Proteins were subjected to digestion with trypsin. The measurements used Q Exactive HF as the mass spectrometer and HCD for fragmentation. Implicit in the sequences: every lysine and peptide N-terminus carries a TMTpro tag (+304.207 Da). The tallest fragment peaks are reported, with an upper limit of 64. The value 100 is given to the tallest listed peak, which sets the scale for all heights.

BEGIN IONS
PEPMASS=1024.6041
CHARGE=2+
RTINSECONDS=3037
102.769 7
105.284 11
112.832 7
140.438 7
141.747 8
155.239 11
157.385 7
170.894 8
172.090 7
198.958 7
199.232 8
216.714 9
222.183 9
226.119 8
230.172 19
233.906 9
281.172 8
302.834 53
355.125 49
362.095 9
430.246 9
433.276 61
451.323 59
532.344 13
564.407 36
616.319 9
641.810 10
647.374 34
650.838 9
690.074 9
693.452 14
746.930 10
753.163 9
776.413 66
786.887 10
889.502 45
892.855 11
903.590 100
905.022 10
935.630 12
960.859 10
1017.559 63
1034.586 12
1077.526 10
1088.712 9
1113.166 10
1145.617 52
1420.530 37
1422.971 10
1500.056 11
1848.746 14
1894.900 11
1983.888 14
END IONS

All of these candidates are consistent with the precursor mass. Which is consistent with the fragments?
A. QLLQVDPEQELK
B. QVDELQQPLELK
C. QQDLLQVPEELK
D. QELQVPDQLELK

Choice B, QVDELQQPLELK.

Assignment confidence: high, 99%
Assigned peaks: {"451.323": "y1", "564.407": "y2", "693.452": "y3", "903.590": "y5", "433.276": "b1", "532.344": "b2", "647.374": "b3", "776.413": "b4", "889.502": "b5", "1017.559": "b6", "1145.617": "b7", "226.119": "internal QP"}